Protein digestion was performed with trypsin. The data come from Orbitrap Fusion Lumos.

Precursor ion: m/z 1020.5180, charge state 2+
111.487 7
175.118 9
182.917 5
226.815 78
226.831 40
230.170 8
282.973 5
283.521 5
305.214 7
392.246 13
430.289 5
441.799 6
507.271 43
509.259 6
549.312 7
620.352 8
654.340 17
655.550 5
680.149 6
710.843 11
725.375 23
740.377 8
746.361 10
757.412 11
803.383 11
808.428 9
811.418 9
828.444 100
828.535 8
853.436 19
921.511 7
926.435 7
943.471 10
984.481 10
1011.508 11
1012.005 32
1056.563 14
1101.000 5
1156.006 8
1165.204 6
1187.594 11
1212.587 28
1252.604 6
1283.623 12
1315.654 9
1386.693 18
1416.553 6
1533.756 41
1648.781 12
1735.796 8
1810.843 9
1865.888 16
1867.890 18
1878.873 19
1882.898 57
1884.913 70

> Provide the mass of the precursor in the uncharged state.
2039.021 Da; that is (m/z − 1.00728) times 2.

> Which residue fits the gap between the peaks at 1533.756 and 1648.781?
The distance between the peaks is 115.025, which fits the residue mass of aspartate (D), 115.027.

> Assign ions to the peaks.
175.118 (y1) | 305.214 (tag ion) | 392.246 (b1) | 507.271 (b2) | 549.312 (y4) | 620.352 (y5) | 654.340 (b3) | 710.843 (b10++) | 725.375 (b4) | 740.377 (y6-NH3) | 746.361 (b11++) | 757.412 (y6) | 803.383 (b12++) | 811.418 (y7-NH3) | 828.444 (y7) | 853.436 (b5) | 943.471 (y8) | 984.481 (b6) | 1011.508 (parent-H2O++) | 1012.005 (parent-NH3++) | 1056.563 (y9) | 1187.594 (y10) | 1212.587 (b8) | 1283.623 (b9) | 1315.654 (y11) | 1386.693 (y12) | 1533.756 (y13) | 1648.781 (y14) | 1735.796 (b13-NH3)

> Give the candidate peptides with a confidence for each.
[TMTpro]-SDFAQMLDAHANFLR [99%]

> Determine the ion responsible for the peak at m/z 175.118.
Peak m/z 175.118 -> y1: the last residue (R), charge 1+.